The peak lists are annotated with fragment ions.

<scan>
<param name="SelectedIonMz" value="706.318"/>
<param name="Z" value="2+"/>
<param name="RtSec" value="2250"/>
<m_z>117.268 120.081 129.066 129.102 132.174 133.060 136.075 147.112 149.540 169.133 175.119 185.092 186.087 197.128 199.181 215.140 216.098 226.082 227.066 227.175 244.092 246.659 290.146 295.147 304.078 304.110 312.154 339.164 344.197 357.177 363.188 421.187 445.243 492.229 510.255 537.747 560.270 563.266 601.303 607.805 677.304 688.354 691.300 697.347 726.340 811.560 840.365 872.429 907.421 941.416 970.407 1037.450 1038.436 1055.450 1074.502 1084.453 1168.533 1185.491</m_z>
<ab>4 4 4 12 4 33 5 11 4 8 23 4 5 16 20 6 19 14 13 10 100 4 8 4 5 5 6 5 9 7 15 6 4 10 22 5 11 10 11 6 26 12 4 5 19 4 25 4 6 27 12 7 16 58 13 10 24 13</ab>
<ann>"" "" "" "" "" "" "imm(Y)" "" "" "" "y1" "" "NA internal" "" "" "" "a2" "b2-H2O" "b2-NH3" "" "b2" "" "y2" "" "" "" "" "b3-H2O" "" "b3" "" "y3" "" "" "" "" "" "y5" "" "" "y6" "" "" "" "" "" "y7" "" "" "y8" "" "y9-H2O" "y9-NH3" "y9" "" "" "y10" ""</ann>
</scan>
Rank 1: DQINTYNAAMDR (near certain, 99%)
Modified residues: none | Chemical formula: C57H90N18O22S | Intensity explained: 53% | Bond coverage: 9 of 11 | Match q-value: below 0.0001 | Residues whose order the peaks leave open: D1-Q2

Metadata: Organism(s): Maribacter sp. MAR_2009_72. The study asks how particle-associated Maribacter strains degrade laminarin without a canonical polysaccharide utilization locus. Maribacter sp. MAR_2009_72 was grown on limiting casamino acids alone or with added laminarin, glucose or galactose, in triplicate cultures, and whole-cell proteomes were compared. Conditions of this sample: strain: MAR_2009_72 (DSM 29384); material: cells; medium: HaHa_100V with 0.3 g/L casamino acids; treatment: galactose; dose: 2 g/L; time: harvest at OD600 0.25. Digestion: trypsin. Spectra from Q Exactive HF, fragmentation method HCD.